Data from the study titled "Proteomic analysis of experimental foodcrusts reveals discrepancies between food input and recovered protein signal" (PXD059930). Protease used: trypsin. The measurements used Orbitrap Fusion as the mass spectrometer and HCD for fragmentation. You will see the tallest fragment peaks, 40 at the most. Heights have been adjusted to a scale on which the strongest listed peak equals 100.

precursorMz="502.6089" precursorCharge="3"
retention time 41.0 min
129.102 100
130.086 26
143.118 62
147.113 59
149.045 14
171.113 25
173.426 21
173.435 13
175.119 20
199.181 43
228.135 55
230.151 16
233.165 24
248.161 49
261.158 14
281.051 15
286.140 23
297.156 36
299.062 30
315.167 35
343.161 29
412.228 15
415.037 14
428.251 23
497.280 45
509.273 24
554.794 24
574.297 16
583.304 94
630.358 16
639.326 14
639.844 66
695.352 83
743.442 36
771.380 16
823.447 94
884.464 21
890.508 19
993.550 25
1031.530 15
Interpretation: GGLLGDGIKWNFTK - 99%
PTMs: none
Calculated mass: 1504.8038 Da
Intensity explained: 68%
Bond coverage: 9 of 13
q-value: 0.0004
Source protein: Glutathione peroxidase (BVRB_5g123260, A0A0J8BD59)
Residues: 124-137
Precursor neutral mass: 1504.805 Da
Order not fixed by the main ion series: G1-L3, G7-I8, N11-F12
Peak labels: 129.102 (y1-H2O+) | 130.086 (y1-NH3+) | 143.118 (int(GL-CO)) | 147.113 (y1+) | 171.113 (int(GL)) | 228.135 (b3+) | 230.151 (y2-H2O+) | 248.161 (y2+) | 286.140 (int(LGD)) | 343.161 (int(LGDG)) | 412.228 (y6++) | 497.280 (y8++) | 509.273 (y4+) | 554.794 (y9++) | 574.297 (y10-H2O++) | 583.304 (y10++) | 639.844 (y11++) | 695.352 (y5+) | 823.447 (y6+) | 993.550 (y8+)